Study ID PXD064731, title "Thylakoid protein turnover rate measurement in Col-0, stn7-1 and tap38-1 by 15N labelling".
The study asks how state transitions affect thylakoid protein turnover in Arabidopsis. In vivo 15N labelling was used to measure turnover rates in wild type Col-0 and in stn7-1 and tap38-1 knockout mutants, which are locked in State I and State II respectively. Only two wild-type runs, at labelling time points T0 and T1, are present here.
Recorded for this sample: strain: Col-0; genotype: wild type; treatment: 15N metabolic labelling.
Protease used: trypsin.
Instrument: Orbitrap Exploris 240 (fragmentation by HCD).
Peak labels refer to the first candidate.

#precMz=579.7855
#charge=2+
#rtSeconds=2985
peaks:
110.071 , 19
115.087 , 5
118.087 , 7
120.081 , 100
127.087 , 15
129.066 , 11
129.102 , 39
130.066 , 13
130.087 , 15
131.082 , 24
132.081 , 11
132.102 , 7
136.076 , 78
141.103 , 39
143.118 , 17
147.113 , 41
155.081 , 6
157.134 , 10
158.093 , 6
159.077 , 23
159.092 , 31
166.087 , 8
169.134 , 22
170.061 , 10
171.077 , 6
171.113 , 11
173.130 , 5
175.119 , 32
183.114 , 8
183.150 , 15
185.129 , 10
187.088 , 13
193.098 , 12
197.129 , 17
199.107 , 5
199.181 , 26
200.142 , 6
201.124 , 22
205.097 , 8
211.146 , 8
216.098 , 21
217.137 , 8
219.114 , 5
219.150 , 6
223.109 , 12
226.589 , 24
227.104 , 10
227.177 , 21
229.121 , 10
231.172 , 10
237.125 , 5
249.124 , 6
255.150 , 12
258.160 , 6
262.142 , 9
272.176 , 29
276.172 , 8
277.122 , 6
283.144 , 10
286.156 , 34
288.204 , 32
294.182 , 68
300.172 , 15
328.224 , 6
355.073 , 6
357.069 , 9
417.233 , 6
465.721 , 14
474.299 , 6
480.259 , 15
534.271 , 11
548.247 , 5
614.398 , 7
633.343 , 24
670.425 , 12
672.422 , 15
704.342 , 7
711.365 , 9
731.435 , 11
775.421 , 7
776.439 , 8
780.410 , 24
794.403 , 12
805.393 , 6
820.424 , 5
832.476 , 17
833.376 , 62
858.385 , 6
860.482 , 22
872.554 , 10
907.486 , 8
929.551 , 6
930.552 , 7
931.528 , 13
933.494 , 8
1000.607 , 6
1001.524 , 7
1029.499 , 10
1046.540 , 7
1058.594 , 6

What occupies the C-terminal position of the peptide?
R, that is, arginine.

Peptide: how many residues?
Length: 10 residues.

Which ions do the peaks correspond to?
F immonium = 120.081, b2+ = 129.066, Y immonium = 136.076, y1-NH3+ = 158.093, y1+ = 175.119, b3+ = 216.098, y2+ = 288.204, y4+ = 534.271, y5+ = 633.343, y6+ = 780.410

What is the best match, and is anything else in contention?
GASYFVMDLR
Assignment confidence: 0.99